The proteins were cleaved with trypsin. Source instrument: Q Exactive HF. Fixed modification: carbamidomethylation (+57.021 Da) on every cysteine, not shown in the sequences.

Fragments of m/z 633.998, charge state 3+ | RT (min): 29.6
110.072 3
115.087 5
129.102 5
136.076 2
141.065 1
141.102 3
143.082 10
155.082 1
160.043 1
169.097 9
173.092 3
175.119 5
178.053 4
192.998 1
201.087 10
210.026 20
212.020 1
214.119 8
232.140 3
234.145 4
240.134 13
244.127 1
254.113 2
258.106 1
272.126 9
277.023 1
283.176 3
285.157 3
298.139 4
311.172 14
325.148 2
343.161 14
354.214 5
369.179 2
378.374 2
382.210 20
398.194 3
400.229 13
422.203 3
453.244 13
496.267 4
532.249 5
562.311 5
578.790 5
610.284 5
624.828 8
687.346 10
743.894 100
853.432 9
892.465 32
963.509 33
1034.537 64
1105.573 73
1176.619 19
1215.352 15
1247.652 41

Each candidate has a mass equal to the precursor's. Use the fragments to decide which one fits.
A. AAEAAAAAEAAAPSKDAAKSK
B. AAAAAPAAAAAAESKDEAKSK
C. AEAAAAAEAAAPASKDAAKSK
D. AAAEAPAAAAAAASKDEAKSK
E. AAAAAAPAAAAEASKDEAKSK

D, namely AAAEAPAAAAAAASKDEAKSK. b and y ions with a match: 5 for A, 7 for B, 5 for C, 12 for D and 7 for E.

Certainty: 99%
Assignments: a2 = 115.087, y1-H2O = 129.102, int(AP-CO) = 141.102, b2 = 143.082, int(AP) = 169.097, int(AE-CO) = 173.092, int(AE) = 201.087, b3 = 214.119, y2 = 234.145, int(APA) = 240.134, int(KD) = 244.127, int(AAE-H2O) = 254.113, int(AAE) = 272.126, int(AAAA) = 285.157, int(EAP) = 298.139, int(APAA) = 311.172, b4-H2O = 325.148, b4 = 343.161, int(PAAAA) = 382.210, int(PAAAAA) = 453.244, y5 = 562.311, y16++ = 743.894, y8 = 892.465, y9 = 963.509, y10 = 1034.537, y11 = 1105.573, y12 = 1176.619, y13 = 1247.652